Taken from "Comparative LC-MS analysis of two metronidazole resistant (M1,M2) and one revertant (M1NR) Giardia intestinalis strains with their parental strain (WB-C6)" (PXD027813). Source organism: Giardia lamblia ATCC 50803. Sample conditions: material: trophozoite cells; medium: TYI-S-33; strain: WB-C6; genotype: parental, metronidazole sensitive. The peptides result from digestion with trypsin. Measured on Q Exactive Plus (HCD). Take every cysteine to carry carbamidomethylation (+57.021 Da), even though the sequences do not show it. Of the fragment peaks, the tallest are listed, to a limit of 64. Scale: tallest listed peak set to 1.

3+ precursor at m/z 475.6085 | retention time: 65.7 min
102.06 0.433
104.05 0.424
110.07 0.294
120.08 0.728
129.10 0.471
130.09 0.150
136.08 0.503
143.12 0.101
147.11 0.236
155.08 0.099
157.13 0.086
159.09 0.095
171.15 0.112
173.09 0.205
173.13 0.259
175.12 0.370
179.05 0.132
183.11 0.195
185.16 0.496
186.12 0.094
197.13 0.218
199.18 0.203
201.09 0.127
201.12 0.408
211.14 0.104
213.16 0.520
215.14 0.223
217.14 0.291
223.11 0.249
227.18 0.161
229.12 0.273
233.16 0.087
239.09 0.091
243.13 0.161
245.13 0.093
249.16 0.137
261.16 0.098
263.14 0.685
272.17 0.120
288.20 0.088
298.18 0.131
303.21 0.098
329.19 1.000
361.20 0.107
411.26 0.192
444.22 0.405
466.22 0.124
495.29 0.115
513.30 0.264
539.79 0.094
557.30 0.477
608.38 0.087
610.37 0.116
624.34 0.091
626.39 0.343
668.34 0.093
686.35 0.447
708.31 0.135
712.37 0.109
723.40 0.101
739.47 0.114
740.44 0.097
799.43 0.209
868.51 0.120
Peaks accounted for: y1 +R 175.12, y2 +P 272.17, y3 +G 329.19, y4 +D 444.22, y5 +L 557.30, y6 +E 686.35, y7 +L 799.43, b5 513.30, b6 +L 626.39, b7 +L 739.47, b8 +E 868.51, y6-H2O 668.34, b5-H2O 495.29, b6-H2O 608.38, internal PSL 298.18, internal PSLL 411.26, imm E 102.06
Candidate sequences: {"KSPSLLLELDGPR": 0.99}
Formula: C63H109N17O20
Monoisotopic mass: 1423.8035 Da
Precursor mass error: +0.1 ppm
Matched intensity: 33%
Source protein: Kinase, NEK (GL50803_0016967, A8B932)
Taxon: Giardia intestinalis
Observed mass: 1423.804 Da
Residues whose order the peaks leave open: K1-L5